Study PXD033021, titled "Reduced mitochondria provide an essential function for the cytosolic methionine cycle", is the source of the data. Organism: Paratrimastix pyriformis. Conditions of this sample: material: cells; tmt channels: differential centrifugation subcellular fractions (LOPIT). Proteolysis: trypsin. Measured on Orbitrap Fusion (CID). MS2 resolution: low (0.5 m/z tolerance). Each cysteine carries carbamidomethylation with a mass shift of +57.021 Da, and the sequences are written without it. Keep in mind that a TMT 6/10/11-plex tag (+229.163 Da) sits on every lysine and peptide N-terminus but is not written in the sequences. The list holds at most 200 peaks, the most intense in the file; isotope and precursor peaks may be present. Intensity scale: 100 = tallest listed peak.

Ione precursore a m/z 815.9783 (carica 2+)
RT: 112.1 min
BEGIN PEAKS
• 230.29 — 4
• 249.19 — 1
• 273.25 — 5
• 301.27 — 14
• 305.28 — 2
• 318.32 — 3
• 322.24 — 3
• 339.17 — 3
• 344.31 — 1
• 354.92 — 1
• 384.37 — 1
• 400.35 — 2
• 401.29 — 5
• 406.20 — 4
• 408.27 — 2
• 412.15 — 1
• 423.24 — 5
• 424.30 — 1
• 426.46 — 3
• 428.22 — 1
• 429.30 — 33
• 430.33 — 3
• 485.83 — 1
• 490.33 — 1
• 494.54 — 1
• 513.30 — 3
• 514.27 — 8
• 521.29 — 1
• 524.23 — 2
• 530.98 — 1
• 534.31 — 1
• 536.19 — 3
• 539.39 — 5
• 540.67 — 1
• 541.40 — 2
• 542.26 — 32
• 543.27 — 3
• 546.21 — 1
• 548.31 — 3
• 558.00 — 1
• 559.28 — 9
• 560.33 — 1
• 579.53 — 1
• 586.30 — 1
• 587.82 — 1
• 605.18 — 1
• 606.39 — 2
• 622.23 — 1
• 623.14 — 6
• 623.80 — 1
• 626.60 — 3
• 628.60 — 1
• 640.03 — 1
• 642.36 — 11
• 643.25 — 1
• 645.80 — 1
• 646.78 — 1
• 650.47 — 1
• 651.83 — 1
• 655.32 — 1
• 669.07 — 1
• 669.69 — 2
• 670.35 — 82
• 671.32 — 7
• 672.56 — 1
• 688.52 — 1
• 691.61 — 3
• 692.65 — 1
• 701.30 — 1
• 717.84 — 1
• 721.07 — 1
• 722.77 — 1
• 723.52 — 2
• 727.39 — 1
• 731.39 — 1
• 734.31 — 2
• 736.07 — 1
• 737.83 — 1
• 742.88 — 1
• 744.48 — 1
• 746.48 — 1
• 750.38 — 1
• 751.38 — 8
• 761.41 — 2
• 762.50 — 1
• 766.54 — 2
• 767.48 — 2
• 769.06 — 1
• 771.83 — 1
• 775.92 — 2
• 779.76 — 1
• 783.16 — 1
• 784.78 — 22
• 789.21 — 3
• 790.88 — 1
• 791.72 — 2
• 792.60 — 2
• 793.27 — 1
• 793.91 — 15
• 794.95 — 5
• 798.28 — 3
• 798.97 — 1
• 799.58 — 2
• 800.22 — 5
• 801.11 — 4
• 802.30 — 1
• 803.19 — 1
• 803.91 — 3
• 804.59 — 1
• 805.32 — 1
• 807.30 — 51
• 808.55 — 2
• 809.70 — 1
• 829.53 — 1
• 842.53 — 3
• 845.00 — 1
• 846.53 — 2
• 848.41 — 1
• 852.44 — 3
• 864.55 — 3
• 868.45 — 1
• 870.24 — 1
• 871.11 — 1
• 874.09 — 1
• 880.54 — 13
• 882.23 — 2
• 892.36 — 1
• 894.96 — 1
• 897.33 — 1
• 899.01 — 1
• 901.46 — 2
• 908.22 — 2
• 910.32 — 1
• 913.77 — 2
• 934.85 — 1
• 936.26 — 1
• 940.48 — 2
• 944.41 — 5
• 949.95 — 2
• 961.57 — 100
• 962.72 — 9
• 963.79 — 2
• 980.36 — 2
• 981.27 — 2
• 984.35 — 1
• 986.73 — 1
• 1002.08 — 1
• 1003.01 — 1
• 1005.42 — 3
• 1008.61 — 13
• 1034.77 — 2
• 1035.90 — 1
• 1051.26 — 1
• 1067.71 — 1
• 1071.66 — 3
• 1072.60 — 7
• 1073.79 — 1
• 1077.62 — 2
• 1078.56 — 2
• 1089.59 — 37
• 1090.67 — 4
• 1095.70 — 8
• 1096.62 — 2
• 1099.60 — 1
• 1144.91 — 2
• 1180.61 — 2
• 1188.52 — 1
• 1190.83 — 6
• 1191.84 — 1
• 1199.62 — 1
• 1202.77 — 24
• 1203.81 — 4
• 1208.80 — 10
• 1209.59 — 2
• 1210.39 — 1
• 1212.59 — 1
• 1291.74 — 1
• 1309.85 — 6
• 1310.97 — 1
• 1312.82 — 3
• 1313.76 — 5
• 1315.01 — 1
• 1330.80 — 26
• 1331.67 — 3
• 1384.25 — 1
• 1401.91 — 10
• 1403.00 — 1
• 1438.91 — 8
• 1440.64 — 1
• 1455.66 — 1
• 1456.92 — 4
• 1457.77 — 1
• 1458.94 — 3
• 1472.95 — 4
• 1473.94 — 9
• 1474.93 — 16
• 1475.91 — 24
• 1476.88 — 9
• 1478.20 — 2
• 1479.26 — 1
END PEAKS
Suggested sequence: AQLQPLQSITFR
Probability: 99%
Modified residues: only the fixed ones
Chemical formula: C71[13C]4H124N19[15N]O20
Error: +0.9 ppm
Explained intensity: 61%
Protein: Leucine Rich Repeat family protein (PAPYR_9431, A0ABQ8UD39)
Organism: Paratrimastix pyriformis
Annotation: 322.24: y2 +FR; 423.24: y3 +T; 751.38: y6 +QSI; 864.55: y7 +L; 961.57: y8 +P; 1089.59: y9 +Q; 1202.77: y10 +L; 1330.80: y11 +Q; 301.27: b1 +A; 429.30: b2 +Q; 542.26: b3 +L; 670.35: b4 +Q; 767.48: b5 +P; 880.54: b6 +L; 1008.61: b7 +Q; 1095.70: b8 +S; 1208.80: b9 +I; 1309.85: b10 +T; 1456.92: b11 +F; 406.20: y3-17; 846.53: y7-18; 1071.66: y9-18; 1072.60: y9-17; 1312.82: y11-18; 1313.76: y11-17; 1077.62: b8-18; 1078.56: b8-17; 1190.83: b9-18; 1438.91: b11-18; 273.25: a1; 401.29: a2; 642.36: a4; 807.30: precursor-18^2; 424.30: y3 M+1; 430.33: b2 M+1; 543.27: b3 M+1; 671.32: b4 M+1; 962.72: y8 M+1; 1073.79: y9-17 M+1; 1090.67: y9 M+1; 1096.62: b8 M+1; 1191.84: b9-18 M+1; 1203.81: y10 M+1; 1310.97: b10 M+1; 1331.67: y11 M+1; 1457.77: b11 M+1